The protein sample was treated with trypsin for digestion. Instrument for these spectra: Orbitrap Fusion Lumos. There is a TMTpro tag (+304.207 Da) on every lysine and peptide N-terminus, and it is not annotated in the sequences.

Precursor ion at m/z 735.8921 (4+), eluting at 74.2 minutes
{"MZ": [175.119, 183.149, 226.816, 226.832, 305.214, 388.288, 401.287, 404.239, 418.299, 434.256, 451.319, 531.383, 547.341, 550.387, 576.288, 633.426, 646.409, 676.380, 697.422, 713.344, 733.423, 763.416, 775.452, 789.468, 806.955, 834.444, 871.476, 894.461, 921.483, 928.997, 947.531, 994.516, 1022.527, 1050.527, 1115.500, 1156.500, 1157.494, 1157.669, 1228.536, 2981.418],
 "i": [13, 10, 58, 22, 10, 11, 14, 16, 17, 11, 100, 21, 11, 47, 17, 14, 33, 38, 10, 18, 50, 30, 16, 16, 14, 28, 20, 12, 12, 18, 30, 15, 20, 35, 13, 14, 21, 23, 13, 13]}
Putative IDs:
1) EIELEDKFEN(+0.98)MGAQM(+15.99)VK (likely, 80%)
2) EIELEDKFENMGAQ(+0.98)M(+15.99)VK (long shot, 15%)
Localization is not certain.
Measured neutral mass: 2939.539 Da
Peaks accounted for (first sequence): [(305.214, "cleaved tag"), (434.256, "b1"), (451.319, "y1"), (547.341, "b2"), (550.387, "y2"), (633.426, "y3-CH4SO"), (676.380, "b3"), (697.422, "y3"), (733.423, "b7++"), (789.468, "b4"), (806.955, "b8++"), (871.476, "b9++"), (928.997, "b10++"), (994.516, "b11++")]